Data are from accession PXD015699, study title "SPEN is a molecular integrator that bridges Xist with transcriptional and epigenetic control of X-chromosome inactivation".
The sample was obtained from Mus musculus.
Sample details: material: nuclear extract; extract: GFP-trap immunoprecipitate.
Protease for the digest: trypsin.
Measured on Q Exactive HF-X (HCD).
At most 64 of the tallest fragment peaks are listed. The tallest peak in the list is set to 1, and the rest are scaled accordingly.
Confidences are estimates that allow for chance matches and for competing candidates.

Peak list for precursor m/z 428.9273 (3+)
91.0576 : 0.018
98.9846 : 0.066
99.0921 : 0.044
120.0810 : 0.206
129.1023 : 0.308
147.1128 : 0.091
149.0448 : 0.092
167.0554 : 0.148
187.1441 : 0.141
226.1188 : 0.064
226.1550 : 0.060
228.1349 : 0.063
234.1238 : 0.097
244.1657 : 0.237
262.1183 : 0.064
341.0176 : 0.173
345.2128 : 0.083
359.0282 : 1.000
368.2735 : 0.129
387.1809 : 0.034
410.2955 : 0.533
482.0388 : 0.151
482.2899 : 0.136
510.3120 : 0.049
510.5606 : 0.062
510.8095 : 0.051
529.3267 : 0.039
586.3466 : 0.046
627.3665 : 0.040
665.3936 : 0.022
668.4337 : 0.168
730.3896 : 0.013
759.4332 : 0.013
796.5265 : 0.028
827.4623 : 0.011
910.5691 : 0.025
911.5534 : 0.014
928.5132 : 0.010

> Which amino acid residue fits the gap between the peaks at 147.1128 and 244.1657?
Observed difference: 97.0529. Matching residue: proline (P). Residue mass: 97.0528.

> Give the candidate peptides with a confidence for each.
INFNKPLITPK
Probability: 0.99

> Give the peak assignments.
147.11	y1
244.17	y2
345.21	y3
668.43	y6
796.53	y7
910.57	y8
529.33	y9²⁺
586.35	y10²⁺
228.13	b2
129.10	y1-H2O
226.16	y2-H2O
120.08	imm F

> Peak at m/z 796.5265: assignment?
Ion: y7. m/z: 796.5265. Corresponds to the last 7 residues (KPLITPK), charge 1+.